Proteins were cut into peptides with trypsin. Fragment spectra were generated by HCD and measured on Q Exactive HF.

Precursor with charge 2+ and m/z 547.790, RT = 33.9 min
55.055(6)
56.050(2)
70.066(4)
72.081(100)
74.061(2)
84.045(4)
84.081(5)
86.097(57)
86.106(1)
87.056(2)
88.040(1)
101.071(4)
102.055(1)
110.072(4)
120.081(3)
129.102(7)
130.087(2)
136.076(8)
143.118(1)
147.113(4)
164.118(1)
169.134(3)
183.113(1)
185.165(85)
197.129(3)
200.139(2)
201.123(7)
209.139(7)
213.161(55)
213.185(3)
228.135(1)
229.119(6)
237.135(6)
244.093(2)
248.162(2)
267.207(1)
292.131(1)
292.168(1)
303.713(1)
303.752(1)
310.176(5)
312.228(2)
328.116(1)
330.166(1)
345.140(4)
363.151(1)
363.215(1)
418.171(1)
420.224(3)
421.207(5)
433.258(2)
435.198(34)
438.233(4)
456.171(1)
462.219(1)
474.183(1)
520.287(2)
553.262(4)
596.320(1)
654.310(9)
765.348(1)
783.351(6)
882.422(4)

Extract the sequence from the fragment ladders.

Neutral precursor mass: 1093.565 Da, from m/z 547.790 at charge 2+.

The y series goes from the C-terminus, and its starting value is water plus a proton (19.018):
y1 147.113: +128.095 = K
y2 310.176: +163.063 = Y
y3 438.233: +128.057 = Q
y4 553.262: +115.029 = D
y5 654.310: +101.048 = T
y6 783.351: +129.041 = E
y7 882.422: +99.071 = V
Subtract the last y ion from the whole peptide (MH+): 212.15 = a gap that fits L/I + V (order open)

b fragments, read from the N-terminus, starting with one proton (1.007):
b2 213.161: +212.154 = a gap that fits L/I + V (order open)
b3 312.228: +99.067 = V

The steps fix {212.154}VETDQYK, where a mass stands for residues that they leave open.

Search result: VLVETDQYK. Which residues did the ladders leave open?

The gap of 212.154 is VL, calculated 212.152.
Calculated mass 1093.566 Da; observed 1093.565 Da.

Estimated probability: 0.99
Marked peaks: 72.081 -> immonium V | 74.061 -> immonium T | 84.045 -> immonium E-18 | 84.081 -> immonium K-17 | 86.097 -> immonium L/I | 88.040 -> immonium D | 101.071 -> immonium Q | 102.055 -> immonium E | 129.102 -> y1-18 | 130.087 -> y1-17 | 136.076 -> immonium Y | 147.113 -> y1 | 185.165 -> a2 | 201.123 -> int VE-28 | 213.161 -> b2 | 229.119 -> int VE | 244.093 -> int DQ | 292.131 -> int QY | 292.168 -> y2-18 | 310.176 -> y2 | 312.228 -> b3 | 330.166 -> int VET | 345.140 -> int TDQ | 420.224 -> y3-18 | 421.207 -> y3-17 | 438.233 -> y3 | 474.183 -> int ETDQ | 553.262 -> y4 | 654.310 -> y5 | 765.348 -> y6-18 | 783.351 -> y6 | 882.422 -> y7